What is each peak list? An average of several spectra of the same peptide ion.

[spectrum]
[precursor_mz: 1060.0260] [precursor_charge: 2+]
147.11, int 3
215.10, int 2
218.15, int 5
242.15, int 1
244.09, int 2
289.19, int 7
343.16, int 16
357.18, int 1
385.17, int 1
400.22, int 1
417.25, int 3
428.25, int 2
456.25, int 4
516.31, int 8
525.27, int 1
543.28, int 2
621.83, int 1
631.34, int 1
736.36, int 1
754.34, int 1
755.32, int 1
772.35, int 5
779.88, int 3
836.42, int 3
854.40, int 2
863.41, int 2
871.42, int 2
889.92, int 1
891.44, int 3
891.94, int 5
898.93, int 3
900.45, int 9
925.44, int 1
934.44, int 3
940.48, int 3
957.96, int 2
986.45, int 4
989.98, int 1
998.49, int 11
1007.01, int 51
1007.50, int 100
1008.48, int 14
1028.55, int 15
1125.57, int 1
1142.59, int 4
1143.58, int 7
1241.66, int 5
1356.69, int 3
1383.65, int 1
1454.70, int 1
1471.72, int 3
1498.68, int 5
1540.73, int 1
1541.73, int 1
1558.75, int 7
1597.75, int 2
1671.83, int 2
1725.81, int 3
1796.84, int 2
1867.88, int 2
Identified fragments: 343.16 [b3+]; 516.31 [y5+]; 1558.75 [y14-H2O+]; 289.19 [y3+]; 218.15 [y2+]; 772.35 [b7+]; 456.25 [b4+]; 147.11 [y1+]; 417.25 [y4+]; 779.88 [y14-H2O++]; 871.42 [b8+]; 215.10 [b2+]; 428.25 [a4+]; 543.28 [b5+]; 631.34 [y6+]; 357.18 [internal DQL]; 755.32 [b7-NH3+]; 525.27 [b5-H2O+]; 400.22 [y4-NH3+]; 754.34 [b7-H2O+]
Top candidate: VDQLSNDVNAM[Oxidation]R[Trimethyl]SDVQAAK
Confidence in the match: almost certain, 99%
Competing matches: none in contention
Share of listed intensity explained: 21%
Cleavages seen: 12 of 18
Protein's organism: Escherichia coli

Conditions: Origin (species): Escherichia coli. Frag. method: HCD.